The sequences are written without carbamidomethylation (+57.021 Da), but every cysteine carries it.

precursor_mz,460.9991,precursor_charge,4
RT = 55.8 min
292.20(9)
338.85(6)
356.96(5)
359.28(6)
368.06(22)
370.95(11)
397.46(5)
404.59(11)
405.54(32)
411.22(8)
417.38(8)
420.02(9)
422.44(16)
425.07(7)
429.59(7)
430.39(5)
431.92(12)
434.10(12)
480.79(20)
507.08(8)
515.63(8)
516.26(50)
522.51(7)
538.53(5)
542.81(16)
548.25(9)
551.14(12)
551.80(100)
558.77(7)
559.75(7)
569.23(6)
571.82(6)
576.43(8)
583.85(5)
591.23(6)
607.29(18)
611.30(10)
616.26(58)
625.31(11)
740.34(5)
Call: M[+15.9949]KSTFEAAGRVAKGMLK [probable]
Precursor error: -1.4 ppm | Cleavages seen: 6 of 16 | Protein match: 2-isopropylmalate synthase (leu3, O59736) | Taxon: Schizosaccharomyces pombe | Residues the ladder does not order: M1-F5, G9-R10, V11-A12, K13-K17
Marked peaks:
- 368.06: y11+++
- 370.95: b6++
- 480.79: y9++
- 516.26: y10++
- 548.25: b10++
- 551.80: y11++
- 576.43: y5
- 611.30: b5
- 616.26: y12++
- 740.34: b6

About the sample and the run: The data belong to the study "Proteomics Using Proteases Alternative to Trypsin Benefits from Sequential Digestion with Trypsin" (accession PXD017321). The analysed material came from Schizosaccharomyces pombe OY26. The measurements used LTQ Orbitrap Elite as the mass spectrometer and CID for fragmentation. Fragments were measured at unit resolution, so match them within 0.5 m/z.